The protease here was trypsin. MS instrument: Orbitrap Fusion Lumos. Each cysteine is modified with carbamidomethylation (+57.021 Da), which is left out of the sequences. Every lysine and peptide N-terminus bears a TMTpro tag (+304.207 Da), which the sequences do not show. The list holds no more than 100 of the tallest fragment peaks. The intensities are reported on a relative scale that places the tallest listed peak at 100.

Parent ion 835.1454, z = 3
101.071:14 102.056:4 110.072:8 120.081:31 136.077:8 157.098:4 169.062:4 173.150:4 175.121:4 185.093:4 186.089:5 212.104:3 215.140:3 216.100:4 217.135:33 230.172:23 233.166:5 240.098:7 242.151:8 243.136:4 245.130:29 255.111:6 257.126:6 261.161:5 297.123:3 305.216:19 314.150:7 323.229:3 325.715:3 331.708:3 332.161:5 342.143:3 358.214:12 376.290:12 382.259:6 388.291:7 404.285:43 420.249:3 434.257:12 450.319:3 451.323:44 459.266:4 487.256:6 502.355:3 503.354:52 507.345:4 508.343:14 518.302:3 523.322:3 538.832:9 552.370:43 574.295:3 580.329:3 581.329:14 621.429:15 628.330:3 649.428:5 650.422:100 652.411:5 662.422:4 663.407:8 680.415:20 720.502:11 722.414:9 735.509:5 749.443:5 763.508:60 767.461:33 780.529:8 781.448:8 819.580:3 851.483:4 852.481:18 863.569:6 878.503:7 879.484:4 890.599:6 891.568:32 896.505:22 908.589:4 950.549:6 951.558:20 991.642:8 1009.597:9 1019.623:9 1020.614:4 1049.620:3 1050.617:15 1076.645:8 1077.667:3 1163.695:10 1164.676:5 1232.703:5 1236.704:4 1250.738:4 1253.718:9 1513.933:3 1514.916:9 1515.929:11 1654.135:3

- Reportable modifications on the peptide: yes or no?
  Negative.

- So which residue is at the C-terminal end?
  Lysine (K).

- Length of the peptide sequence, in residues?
  Length: 17 residues.

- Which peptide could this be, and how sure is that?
  VVFLQQGSSPFLESQTK
Reliability: 99%
Other candidates: none in contention

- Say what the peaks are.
  101.071 = imm Q; 102.056 = imm E; 120.081 = imm F; 157.098 = internal-SP-CO; 185.093 = internal-SP; 186.089 = internal-QG; 215.140 = internal-LE-CO; 216.100 = internal-SQ; 217.135 = internal-PF-CO; 233.166 = internal-FL-CO; 242.151 = internal-LQ; 243.136 = internal-LE; 245.130 = internal-PF; 257.126 = internal-QQ; 261.161 = internal-FL; 305.216 = tag ion; 314.150 = internal-QQG; 332.161 = internal-SPF; 358.214 = internal-PFL; 376.290 = a1+; 404.285 = b1+; 451.323 = y1+; 487.256 = internal-PFLE; 503.354 = b2+; 552.370 = y2+; 650.422 = b3+; 662.422 = y3-H2O+; 663.407 = y3-NH3+; 735.509 = a4+; 763.508 = b4+; 767.461 = y4+; 863.569 = a5+; 878.503 = y5-H2O+; 879.484 = y5-NH3+; 891.568 = b5+; 896.505 = y5+; 1009.597 = y6+; 1019.623 = b6+; 1076.645 = b7+; 1232.703 = b9-H2O+; 1253.718 = y8+
Likely co-fragmented peptide: EFVTAVVLGK [z=2] - 508.343 = y2+; 581.329 = b2+; 621.429 = y3+; 720.502 = y4+; 781.448 = b4+; 852.481 = b5+; 890.599 = y6+; 951.558 = b6+; 1050.617 = b7+